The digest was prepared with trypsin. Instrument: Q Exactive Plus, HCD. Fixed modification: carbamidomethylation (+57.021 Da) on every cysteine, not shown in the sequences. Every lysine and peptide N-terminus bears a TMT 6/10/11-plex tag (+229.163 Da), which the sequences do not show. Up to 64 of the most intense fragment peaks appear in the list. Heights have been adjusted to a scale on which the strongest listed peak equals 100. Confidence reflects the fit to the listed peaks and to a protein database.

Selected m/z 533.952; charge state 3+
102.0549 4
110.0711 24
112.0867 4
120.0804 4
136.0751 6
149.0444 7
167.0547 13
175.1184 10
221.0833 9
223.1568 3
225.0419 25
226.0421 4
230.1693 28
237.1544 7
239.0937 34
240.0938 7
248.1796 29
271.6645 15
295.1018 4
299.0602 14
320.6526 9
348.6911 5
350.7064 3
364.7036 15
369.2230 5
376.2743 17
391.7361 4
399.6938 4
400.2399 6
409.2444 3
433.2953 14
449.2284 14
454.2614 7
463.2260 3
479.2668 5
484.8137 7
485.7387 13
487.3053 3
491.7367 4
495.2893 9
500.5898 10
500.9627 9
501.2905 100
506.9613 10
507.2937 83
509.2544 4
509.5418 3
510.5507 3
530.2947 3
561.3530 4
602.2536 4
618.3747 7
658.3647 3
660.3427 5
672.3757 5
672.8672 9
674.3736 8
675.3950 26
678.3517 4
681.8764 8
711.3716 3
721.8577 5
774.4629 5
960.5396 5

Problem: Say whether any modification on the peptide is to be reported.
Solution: Yes: phosphorylation on S3.

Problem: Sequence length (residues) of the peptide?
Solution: A total of 10 residues.

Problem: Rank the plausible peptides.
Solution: SRS(ph)WVGGQGK
How sure: 85%
Not ruled out: S(ph)RSWVGGQGK (prob. 10%)
The peaks do not settle the modification site.

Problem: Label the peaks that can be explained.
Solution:
- y1, 376.2743
- y2, 433.2953
- y3, 561.3530
- y4, 618.3747
- y5, 675.3950
- y6, 774.4629
- y7, 960.5396
- b2^2, 237.1544
- b3^2, 320.6526
- b5^2, 463.2260
- b6^2, 491.7367
- y5-NH3, 658.3647
- b3-H3PO4^2, 271.6645
- b4-H3PO4^2, 364.7036
- p-H3PO4^3, 501.2905
- Imm-R-NH3, 112.0867
- cleaved tag, 230.1693

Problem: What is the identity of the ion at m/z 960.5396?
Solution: m/z 960.5396: y7, the last 7 residues (WVGGQGK), charge 1+.

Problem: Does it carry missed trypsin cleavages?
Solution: The peptide has 1, after R2.